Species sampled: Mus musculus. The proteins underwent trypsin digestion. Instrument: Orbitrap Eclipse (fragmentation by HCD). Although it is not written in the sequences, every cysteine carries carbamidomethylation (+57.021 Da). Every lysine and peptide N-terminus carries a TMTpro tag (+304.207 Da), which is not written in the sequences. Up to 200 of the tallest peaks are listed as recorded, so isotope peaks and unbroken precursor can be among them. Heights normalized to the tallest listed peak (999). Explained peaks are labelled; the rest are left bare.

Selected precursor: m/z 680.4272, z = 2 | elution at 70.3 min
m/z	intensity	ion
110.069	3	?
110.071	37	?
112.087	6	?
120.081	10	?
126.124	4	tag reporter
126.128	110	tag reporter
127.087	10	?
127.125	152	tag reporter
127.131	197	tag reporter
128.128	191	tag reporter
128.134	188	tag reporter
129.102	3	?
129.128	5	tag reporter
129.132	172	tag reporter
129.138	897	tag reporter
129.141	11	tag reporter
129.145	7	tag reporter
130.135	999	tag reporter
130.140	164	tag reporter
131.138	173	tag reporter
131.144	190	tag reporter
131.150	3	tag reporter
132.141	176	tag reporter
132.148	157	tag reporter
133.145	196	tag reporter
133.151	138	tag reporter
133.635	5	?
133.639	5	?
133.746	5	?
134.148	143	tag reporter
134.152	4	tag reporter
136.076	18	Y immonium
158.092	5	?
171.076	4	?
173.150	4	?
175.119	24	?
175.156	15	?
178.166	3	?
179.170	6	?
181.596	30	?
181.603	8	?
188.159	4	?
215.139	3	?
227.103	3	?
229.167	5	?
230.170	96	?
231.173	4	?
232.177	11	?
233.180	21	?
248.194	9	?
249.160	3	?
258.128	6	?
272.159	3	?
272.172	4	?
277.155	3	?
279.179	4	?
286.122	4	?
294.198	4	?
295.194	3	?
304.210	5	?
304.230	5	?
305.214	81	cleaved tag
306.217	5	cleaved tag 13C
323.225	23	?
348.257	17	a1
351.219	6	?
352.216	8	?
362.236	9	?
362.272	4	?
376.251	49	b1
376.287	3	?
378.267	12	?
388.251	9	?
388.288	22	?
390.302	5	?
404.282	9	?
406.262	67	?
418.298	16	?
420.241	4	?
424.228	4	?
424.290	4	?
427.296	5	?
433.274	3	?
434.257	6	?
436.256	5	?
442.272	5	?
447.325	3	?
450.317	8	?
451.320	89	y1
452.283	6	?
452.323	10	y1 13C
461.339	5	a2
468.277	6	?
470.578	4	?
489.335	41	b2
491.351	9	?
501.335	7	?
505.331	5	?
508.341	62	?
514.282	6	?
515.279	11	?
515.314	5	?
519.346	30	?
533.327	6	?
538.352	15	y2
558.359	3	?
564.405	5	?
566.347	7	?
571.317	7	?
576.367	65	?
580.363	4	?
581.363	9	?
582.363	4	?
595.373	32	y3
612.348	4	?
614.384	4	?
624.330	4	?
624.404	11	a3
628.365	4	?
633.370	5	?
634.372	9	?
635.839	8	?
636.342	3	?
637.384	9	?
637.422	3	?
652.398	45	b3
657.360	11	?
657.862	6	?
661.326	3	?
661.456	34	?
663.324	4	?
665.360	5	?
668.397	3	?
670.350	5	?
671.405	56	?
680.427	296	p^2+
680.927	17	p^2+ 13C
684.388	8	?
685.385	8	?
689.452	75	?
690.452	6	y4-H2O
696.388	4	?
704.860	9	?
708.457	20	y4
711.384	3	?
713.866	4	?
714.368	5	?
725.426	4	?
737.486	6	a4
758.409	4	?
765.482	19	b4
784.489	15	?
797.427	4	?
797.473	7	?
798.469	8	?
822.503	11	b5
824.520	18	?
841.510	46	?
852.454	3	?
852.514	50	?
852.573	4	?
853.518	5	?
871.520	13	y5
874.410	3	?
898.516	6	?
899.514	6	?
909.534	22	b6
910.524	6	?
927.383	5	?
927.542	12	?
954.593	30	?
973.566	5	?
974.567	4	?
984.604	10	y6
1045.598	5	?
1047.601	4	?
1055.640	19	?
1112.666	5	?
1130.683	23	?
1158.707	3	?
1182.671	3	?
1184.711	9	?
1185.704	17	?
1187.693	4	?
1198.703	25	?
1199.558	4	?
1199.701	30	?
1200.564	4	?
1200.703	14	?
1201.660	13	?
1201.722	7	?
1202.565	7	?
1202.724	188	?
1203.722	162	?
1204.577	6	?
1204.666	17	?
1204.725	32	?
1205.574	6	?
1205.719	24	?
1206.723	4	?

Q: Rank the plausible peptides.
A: ALYLGSK
Assignment confidence: 0.99